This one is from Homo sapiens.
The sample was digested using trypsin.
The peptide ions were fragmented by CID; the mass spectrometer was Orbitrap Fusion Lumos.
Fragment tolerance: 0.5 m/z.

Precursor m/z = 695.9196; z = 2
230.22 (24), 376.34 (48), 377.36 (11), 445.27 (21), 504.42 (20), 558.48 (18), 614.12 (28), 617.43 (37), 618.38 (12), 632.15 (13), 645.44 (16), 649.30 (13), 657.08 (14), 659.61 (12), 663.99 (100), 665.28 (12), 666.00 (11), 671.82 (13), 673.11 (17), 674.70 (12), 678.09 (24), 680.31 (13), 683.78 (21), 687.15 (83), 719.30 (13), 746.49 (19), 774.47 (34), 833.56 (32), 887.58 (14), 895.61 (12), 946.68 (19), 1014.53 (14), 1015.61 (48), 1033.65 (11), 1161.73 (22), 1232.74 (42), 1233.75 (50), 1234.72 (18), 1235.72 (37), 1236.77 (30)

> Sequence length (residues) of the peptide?
Residues: 8.

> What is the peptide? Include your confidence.
[+229.1629]-SQLSELQK[+229.1629]
Confidence: 99%

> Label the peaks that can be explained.
376.34 -> y1, 377.36 -> y1+i, 445.27 -> b2, 504.42 -> y2, 558.48 -> b3, 617.43 -> y3, 618.38 -> y3+i, 645.44 -> b4, 687.15 -> precursor-H2O^2, 746.49 -> y4, 774.47 -> b5, 833.56 -> y5, 887.58 -> b6, 946.68 -> y6, 1015.61 -> b7

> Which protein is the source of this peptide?
Pericentrin (PCNT, O95613), residues 2738 to 2745.

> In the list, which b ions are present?
b2, b3, b4, b5, b6 and b7.

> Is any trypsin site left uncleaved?
The peptide contains none.

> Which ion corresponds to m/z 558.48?
The peak at m/z 558.48 is b3: the first 3 residues (SQL), charge 1+.